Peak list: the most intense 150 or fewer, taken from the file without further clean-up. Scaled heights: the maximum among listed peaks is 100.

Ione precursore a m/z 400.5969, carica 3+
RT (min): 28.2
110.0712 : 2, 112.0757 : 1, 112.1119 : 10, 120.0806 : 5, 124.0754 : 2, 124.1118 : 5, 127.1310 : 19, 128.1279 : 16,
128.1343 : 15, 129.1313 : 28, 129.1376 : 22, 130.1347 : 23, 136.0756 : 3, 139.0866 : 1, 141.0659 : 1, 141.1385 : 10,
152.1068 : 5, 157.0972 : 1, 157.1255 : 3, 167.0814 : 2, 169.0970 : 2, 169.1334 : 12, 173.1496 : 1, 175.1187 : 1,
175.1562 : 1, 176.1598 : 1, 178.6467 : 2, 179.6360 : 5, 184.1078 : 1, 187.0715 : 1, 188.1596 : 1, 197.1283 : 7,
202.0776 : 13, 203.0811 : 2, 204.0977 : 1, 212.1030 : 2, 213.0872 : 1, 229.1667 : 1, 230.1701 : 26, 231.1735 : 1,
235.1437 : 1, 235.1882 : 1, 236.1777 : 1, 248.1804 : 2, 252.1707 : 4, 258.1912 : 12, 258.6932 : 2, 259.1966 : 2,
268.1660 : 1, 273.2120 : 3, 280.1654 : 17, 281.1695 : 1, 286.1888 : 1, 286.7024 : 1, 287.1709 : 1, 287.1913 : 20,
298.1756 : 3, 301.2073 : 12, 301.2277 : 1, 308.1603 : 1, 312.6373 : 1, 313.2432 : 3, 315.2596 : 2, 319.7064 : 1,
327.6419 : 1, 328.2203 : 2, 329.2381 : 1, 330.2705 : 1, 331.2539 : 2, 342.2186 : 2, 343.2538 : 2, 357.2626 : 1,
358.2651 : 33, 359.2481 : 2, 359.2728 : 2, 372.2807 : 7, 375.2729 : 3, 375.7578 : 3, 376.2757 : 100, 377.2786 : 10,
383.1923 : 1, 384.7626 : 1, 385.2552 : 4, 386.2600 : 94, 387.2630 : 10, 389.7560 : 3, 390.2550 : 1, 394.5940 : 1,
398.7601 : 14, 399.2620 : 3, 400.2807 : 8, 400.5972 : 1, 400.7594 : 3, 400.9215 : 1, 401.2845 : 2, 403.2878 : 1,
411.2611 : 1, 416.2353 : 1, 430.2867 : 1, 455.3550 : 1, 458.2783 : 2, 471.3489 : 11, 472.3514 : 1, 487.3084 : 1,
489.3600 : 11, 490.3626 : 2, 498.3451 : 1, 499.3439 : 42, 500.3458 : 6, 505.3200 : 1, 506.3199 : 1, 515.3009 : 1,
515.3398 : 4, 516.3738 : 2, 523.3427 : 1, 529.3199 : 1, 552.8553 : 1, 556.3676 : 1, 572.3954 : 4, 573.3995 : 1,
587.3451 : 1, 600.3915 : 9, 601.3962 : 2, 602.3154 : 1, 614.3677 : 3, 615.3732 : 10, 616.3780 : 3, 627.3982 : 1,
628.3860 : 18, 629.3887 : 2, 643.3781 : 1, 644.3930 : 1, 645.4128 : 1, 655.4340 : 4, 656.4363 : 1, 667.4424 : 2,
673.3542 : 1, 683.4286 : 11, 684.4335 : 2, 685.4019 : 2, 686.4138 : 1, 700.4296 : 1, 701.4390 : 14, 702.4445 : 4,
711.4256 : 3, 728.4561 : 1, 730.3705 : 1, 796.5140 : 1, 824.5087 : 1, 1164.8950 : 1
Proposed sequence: [TMT6plex]-GVIET[Dehydrated]IK[TMT6plex] (0.90)
Mods: a TMT 6/10/11-plex tag on the N-terminus, dehydration on T5 and a TMT 6/10/11-plex tag on K7
Formula: C50[13C]8H100N10[15N]2O14
Calculated mass: 1198.7691 Da
Mass error: -0.2 ppm
Bond coverage: 6 of 6
Observed mass: 1198.769 Da
Stretches of unproven order: none
Matched peaks:
  376.28 y1+
  386.26 b2+
  499.34 b3+
  358.27 a2+
  129.13 reporter
  230.17 cleaved tag
  130.13 reporter
  129.14 reporter
  287.19 b1+
  127.13 reporter
  628.39 b4+
  128.13 reporter
  128.13 reporter
  701.44 y4+
  398.76 y5-H2O++
  169.13 int. T[Dehydrated]I-CO
  683.43 y4-H2O+
  471.35 a3+
  489.36 y2+
  387.26 b2+ isotope
  377.28 y1+ isotope
  600.39 parent++
  197.13 int. T[Dehydrated]I
  500.35 b3+ isotope
  572.40 y3+
  702.44 y4+ isotope
  399.26 y5-H2O++ isotope
  711.43 b5+
  684.43 y4-H2O+ isotope
  629.39 b4+ isotope
  359.25 y1-NH3+
  490.36 y2+ isotope
  342.22 y4-H2O++
  231.17 cleaved tag isotope
  472.35 a3+ isotope
  394.59 parent-H2O+++
  400.60 parent+++
  213.09 int. ET[Dehydrated]
  796.51 y5-H2O+
  573.40 y3+ isotope
  286.70 y3++
  824.51 b6+

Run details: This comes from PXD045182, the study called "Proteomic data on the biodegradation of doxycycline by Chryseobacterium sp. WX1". Sampled organism(s): Chryseobacterium sp. P567. Conditions of this sample: strain: WX1; material: cells; time: 24 h; medium: doxycycline degradation medium. The protease here was trypsin. Peptides were fragmented with HCD and the spectra were recorded on Orbitrap Exploris 480.